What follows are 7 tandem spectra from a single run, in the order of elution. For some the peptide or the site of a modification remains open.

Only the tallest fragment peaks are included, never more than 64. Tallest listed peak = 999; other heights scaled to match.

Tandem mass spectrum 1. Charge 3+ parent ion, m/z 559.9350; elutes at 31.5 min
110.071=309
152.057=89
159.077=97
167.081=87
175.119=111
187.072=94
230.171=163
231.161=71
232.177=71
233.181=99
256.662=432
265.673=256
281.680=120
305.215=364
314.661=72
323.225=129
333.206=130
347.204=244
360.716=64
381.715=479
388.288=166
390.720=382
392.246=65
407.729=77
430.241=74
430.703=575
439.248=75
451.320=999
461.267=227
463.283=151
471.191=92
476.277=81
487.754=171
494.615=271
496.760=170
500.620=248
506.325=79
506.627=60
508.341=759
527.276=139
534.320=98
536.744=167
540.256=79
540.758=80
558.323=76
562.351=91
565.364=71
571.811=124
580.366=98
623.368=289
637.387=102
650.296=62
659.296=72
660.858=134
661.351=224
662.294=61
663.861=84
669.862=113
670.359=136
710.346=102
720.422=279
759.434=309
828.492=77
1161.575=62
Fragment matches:
mz,ion
451.320,y1
508.341,y2
430.703,b4-H3PO4++
305.215,whole tag
623.368,y3
720.422,y4
265.673,b2-H3PO4++
347.204,b3-H3PO4++
536.744,b6-H3PO4++
527.276,precursor-H3PO4+++
314.661,b2++
231.161,b1++
360.716,y4++
Putative peptide: (tmtpro)-RS(ph)YS(ph)PDGK(tmtpro) (confidence 98%)
Modified residues: a TMTpro tag on the N-terminus, phosphorylation on S2, phosphorylation on S4 and a TMTpro tag on K8
Formula: C54[13C]14H112N14[15N]4O26P2
Protein: Matrin-3 (MATR3, P43243)
Species: Homo sapiens

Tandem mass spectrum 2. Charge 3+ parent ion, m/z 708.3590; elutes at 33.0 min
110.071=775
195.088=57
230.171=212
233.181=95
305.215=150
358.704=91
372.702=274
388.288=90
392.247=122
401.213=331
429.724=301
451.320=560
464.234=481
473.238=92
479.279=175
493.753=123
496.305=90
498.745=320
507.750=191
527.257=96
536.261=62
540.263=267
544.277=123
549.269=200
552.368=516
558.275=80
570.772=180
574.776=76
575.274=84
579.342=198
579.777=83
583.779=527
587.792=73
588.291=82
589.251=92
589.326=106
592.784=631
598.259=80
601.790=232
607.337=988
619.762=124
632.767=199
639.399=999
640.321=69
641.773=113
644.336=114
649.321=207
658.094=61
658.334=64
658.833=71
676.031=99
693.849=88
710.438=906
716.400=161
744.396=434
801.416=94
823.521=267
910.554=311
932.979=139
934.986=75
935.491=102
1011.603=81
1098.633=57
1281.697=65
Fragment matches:
mz,ion
639.399,y3
607.337,b3
710.438,y4
110.071,H immonium
451.320,y1
552.368,y2
464.234,b7-H3PO4++
744.396,b4
401.213,b5++
910.554,y6
429.724,b6++
372.702,b4++
823.521,y5
601.790,b10-H3PO4++
579.342,a3
507.750,b8-H3PO4++
479.279,b2
716.400,a4
305.215,whole tag
392.247,b1
641.773,b10-H2O++
589.326,b3-H2O
801.416,b5
693.849,b12-H3PO4++
1011.603,y7
558.275,b9-H3PO4++
598.259,b9-H2O++
658.833,b11-H3PO4++ isotope
1281.697,y11-H3PO4
658.334,b11-H3PO4++
195.088,internal HG
1098.633,y8
Putative peptide: (tmtpro)-SSQHGGS(ph)STSLASTK(tmtpro) (confidence 90%) / (tmtpro)-SSQHGGSS(ph)TSLASTK(tmtpro) (confidence 10%)
Modified residues: a TMTpro tag on the N-terminus, phosphorylation on S7 and a TMTpro tag on K15
Formula: C72[13C]14H146N21[15N]4O34P
Protein: Serine/threonine-protein kinase DCLK1 (DCLK1, O15075)
Species: Homo sapiens

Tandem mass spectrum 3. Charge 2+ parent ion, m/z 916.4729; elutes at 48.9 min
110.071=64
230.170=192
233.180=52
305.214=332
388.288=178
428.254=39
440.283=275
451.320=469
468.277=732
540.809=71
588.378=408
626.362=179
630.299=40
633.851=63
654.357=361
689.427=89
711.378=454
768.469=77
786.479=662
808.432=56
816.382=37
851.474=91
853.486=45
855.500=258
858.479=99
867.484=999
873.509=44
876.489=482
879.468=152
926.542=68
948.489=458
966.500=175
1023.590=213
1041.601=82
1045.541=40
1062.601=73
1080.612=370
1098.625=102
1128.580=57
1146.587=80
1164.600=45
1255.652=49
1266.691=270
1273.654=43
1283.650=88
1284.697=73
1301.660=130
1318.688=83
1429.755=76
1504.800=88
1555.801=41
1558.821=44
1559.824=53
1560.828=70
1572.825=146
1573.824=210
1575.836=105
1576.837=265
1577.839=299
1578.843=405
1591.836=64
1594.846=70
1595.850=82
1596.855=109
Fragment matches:
mz,ion
867.484,precursor-H3PO4++
468.277,b1
786.479,y4
451.320,y1
948.489,b6-H3PO4
711.378,b3
588.378,y2
1080.612,y8-H3PO4
654.357,b2
305.214,whole tag
440.283,a1
1266.691,y9-H3PO4
855.500,y5-H3PO4
1023.590,y7-H3PO4
626.362,a2
879.468,b5
851.474,a5
689.427,y3
1283.650,b9-H3PO4
1146.587,b8-H3PO4
768.469,y4-H2O
540.809,y8-H3PO4++
926.542,y6-H3PO4
110.071,H immonium
633.851,y9-H3PO4++
808.432,b4
1045.541,b7-H3PO4
428.254,y5-H3PO4++
Putative peptide: (tmtpro)-YWGPAS(ph)PTHK(tmtpro) (confidence 99%)
Modified residues: a TMTpro tag on the N-terminus, phosphorylation on S6 and a TMTpro tag on K10
Formula: C70[13C]14H125N16[15N]4O23P
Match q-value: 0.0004
Protein: Epidermal growth factor receptor kinase substrate 8-like protein 2 (EPS8L2, Q9H6S3)
Species: Homo sapiens

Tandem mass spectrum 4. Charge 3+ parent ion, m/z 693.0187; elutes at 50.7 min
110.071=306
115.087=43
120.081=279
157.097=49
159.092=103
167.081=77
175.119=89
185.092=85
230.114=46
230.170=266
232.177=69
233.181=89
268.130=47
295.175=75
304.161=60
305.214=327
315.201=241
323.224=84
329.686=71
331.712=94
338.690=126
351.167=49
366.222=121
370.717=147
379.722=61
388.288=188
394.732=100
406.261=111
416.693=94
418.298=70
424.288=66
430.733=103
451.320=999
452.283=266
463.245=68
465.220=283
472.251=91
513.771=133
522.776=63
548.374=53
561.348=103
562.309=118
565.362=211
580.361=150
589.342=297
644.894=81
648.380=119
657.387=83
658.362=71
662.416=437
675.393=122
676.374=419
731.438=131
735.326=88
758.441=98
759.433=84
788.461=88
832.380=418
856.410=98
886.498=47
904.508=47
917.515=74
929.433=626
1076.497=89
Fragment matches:
mz,ion
451.320,y1
662.416,y3
676.374,b3
305.214,whole tag
110.071,H immonium
589.342,b2
120.081,F immonium
452.283,b1
565.362,y2
731.438,y4-H3PO4
338.690,b3++
366.222,y4-H3PO4++
648.380,a3
159.092,W immonium
430.733,b5++
561.348,a2
331.712,y3++
472.251,b6-H2O++
185.092,internal SP
167.081,internal SP-H2O
295.175,b2++
917.515,y5-H3PO4
329.686,b3-H2O++
658.362,b3-H2O
424.288,a1
522.776,b7-H2O++
157.097,internal SP-CO
Putative peptide: (tmtpro)-FHSPSTTWS(ph)PNK(tmtpro) (confidence 90%) / (tmtpro)-FHSPST(ph)TWSPNK(tmtpro) (confidence 5%)
Modified residues: a TMTpro tag on the N-terminus, phosphorylation on S9 and a TMTpro tag on K12
Formula: C79[13C]14H140N19[15N]4O28P
Protein: Protein SCAF11 (SCAF11, Q99590)
Species: Homo sapiens

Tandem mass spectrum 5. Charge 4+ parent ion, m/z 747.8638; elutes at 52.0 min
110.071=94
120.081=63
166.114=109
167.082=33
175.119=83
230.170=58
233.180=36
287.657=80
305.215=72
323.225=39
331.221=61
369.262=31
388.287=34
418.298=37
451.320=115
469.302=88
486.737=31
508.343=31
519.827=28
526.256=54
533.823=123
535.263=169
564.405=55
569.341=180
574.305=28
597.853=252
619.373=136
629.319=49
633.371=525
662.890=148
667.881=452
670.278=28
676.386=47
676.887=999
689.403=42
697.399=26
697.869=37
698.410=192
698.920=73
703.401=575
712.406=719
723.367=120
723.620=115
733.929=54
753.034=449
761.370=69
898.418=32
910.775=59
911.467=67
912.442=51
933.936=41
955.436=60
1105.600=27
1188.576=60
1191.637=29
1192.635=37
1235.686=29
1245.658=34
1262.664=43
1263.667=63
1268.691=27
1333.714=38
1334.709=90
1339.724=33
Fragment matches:
mz,ion
535.263,y8++
723.367,precursor-H3PO4++++
723.620,precursor-H3PO4++++ isotope
166.114,y2++
110.071,H immonium
175.119,y1
287.657,y4++
305.215,whole tag
911.467,b15-H3PO4++
331.221,y2
955.436,y7-NH3
526.256,y8-H2O++
933.936,y17-H3PO4++
418.298,b1
697.869,b10++
898.418,y16-H3PO4++
486.737,y7++
574.305,y4
Putative peptide: (tmtpro)-LTDPHRAPSDTGSLS(ph)PPWDQDRR (confidence 55%) / (tmtpro)-LTDPHRAPSDTGS(ph)LSPPWDQDRR (confidence 20%) / (tmtpro)-LTDPHRAPSDT(ph)GSLSPPWDQDRR (confidence 10%)
Protein: Melanoma inhibitory activity protein 2 (MIA2, Q96PC5)
Species: Homo sapiens

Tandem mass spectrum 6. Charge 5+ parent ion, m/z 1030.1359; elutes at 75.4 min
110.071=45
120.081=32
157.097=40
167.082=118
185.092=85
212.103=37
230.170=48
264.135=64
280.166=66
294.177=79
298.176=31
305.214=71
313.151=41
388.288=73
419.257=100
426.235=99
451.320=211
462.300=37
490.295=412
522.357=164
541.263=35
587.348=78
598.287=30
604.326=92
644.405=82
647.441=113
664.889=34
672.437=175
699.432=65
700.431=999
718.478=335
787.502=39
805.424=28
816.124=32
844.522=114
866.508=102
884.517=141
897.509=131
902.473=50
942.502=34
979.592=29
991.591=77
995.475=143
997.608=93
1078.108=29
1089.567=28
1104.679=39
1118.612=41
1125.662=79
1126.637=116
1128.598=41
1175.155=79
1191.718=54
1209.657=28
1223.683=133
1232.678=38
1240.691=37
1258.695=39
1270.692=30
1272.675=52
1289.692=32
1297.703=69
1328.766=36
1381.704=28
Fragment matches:
mz,ion
700.431,b4
490.295,b2
718.478,y4
451.320,y1
672.437,a4
522.357,y2
884.517,b6
1223.683,y20-H3PO4++
167.082,internal PS-H2O
1126.637,b16++
844.522,y6-H3PO4
866.508,b6-H2O
419.257,b1
426.235,internal PSLQ
997.608,b7
185.092,internal PS
644.405,internal PNK(tmtpro)
1125.662,b8
1175.155,b17++
587.348,b3
991.591,y7-H3PO4
305.214,whole tag
280.166,internal LPS-H2O
1272.675,y20++
110.071,H immonium
313.151,internal PNT
157.097,internal PS-CO
1104.679,y8-H3PO4
787.502,y5-H3PO4
462.300,a2
212.103,internal PN
1328.766,y10-H3PO4
664.889,y10-H3PO4++
942.502,y6
1289.692,y9
120.081,F immonium
298.176,internal LPS
979.592,b7-H2O
1078.108,y17-H3PO4++
1089.567,y7
Putative peptide: (tmtpro)-NAPLPSLQNGPNTPNK(tmtpro)PSS(ph)PPPPQQFVVQHSLFGS(ph)PVAK(tmtpro) (confidence 65%) / (tmtpro)-NAPLPSLQNGPNT(ph)PNK(tmtpro)PSSPPPPQQFVVQHSLFGS(ph)PVAK(tmtpro) (confidence 20%) / (tmtpro)-NAPLPSLQNGPNTPNK(tmtpro)PS(ph)SPPPPQQFVVQHSLFGS(ph)PVAK(tmtpro) (confidence 5%)
Protein: Myocardin-related transcription factor B (MRTFB, Q9ULH7)
Species: Homo sapiens

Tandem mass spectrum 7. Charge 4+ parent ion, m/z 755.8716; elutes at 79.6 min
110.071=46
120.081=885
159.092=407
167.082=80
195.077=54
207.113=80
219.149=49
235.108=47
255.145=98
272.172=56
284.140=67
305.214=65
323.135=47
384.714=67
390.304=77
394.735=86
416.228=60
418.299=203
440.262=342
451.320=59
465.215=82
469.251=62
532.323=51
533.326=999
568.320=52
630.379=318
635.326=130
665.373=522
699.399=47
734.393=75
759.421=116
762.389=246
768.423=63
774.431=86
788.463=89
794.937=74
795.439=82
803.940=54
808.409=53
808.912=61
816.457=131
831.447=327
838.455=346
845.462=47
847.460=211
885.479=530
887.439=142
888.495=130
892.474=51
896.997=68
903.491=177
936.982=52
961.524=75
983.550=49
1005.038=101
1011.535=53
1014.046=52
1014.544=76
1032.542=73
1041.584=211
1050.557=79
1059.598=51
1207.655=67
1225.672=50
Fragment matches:
mz,ion
533.326,b2
120.081,F immonium
885.479,b5-H2O
665.373,y6
159.092,W immonium
440.262,y4
831.447,y8-H3PO4
630.379,b3
1041.584,y10-H3PO4
418.299,b1
903.491,b5
887.439,y17-H3PO4++
816.457,b4
255.145,y2-NH3
788.463,a4
465.215,y8++
207.113,internal SF-CO
1050.557,b6
390.304,a1
734.393,y7-H3PO4
1032.542,b6-H2O
284.140,internal PW
305.214,whole tag
768.423,y15-H3PO4++
808.912,y15-H2O++ isotope
416.228,y8-H3PO4++
272.172,y2
803.940,y16-H3PO4++
808.409,y15-H2O++
568.320,y5
936.982,y18-H3PO4++
892.474,b14-H3PO4++
1225.672,y12-H3PO4
235.108,internal SF
Putative peptide: (tmtpro)-IDPWSFVS(ph)AGPRPSPLPS(ph)PQPAPR (confidence 90%) / (tmtpro)-IDPWSFVSAGPRPS(ph)PLPS(ph)PQPAPR (confidence 5%)
Modified residues: a TMTpro tag on the N-terminus, phosphorylation on S8 and phosphorylation on S18
Formula: C126[13C]7H205N33[15N]2O41P2
Protein: Mitogen-activated protein kinase kinase kinase 11 (MAP3K11, Q16584)
Species: Homo sapiens

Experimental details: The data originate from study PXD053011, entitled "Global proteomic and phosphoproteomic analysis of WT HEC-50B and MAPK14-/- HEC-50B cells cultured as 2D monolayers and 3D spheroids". Organism: Homo sapiens. The sample was digested using trypsin. Mass spectrometer: Orbitrap Exploris 480. Fragmentation method: HCD.